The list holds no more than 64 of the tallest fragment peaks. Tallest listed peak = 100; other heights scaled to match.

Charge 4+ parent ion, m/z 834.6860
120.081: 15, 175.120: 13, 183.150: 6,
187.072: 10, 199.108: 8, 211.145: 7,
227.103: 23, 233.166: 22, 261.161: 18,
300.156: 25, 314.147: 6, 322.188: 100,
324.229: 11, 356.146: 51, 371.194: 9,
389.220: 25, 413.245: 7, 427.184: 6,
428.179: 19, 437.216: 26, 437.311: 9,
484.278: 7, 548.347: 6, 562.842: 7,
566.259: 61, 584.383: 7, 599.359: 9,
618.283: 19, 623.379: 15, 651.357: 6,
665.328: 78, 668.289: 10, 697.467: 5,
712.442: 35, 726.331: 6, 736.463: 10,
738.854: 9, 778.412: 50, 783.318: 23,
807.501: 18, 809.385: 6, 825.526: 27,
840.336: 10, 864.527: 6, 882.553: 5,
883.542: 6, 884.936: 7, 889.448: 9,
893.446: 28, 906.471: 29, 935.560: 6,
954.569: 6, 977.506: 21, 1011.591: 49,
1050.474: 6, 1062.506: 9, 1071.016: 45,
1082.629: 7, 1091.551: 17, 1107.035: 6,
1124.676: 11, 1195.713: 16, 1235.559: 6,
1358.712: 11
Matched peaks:
  175.12 y1 +R
  322.19 y2 +F
  437.22 y3 +D
  566.26 y4 +E
  665.33 y5 +V
  778.41 y6 +L
  906.47 y7 +Q
  977.51 y8 +A
  1091.55 y9 +N
  1358.71 y12 +GPL
  893.45 y16^2+
  1071.02 y19^2+ +PEE
  261.16 b2 +FL
  389.22 b3 +Q
  599.36 b5 +PL
  712.44 b6 +L
  825.53 b7 +I
  882.55 b8 +G
  1011.59 b9 +E
  1124.68 b10 +L
  1195.71 b11 +A
  889.45 y7-17
  884.94 y16-17^2+
  1062.51 y19-17^2+
  233.17 a2
  183.15 int(PL-28)
  187.07 int(GE)
  199.11 int(PE-28)
  211.15 int(PL)
  227.10 int(PE)
  300.16 int(IGE)
  314.15 int(NAQ)
  324.23 int(PLL)
  356.15 int(PEE)
  371.19 int(GELA)
  427.18 int(APEE)
  428.18 int(PSQD)
  437.31 int(PLLI)
  623.38 int(PLLIGE)
  668.29 int(PEEPSQ)
  120.08 imm(F)
Sequence: FLQPLLIGELAPEEPSQDGPLNAQLVEDFR
Match probability: 99%
Runners-up: none found
Monoisotopic mass: 3334.7085 Da
Intensity explained: 83%
From protein: Fatty acid desaturase 3 (FADS3, Q9Y5Q0)
Residues: 87-116
Organism: Homo sapiens
Measured neutral mass: 3334.715 Da
Order not shown by the fragments: F1-L2, P4-L5, P12-E14, P15-D18, G19-L21

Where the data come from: Species sampled: Homo sapiens. For digestion, trypsin was used. MS2 fragmentation method: HCD.